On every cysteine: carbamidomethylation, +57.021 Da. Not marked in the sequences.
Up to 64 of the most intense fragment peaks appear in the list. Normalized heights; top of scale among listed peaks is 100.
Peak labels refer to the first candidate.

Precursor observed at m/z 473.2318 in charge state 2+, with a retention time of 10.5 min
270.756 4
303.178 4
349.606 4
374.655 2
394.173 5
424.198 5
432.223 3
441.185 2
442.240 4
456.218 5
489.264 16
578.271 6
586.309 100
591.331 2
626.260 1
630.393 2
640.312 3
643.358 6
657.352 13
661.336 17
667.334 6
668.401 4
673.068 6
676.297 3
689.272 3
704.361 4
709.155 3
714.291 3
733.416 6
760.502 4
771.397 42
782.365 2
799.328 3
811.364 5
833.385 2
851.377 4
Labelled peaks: y4+ 586.309; y6+ 771.397; y3+ 489.264; y5+ 657.352; y2+ 303.178; y5-NH3+ 640.312; b6-NH3+ 626.260
Call: SSNAPWQR
Est. probability: 0.99
Runners-up: n/a
Mods: none | Monoisotopic mass: 944.4464 Da | Intensity explained: 59% | Bonds covered: 5 of 7 | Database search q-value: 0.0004

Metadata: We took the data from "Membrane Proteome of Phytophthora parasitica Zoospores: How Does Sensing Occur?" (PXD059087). Sample organism: Phytophthora nicotianae. Experimental condition: material: zoospore flagella membrane fraction; time: zoospore stage; medium: V8 liquid medium, then 2% water agar for 7 days, zoospores released in water; extract: membrane-enriched (Mem-PER), SDS-PAGE gel band in-gel tryptic digest. Proteolysis was carried out with trypsin. Instrument for these spectra: timsTOF Pro.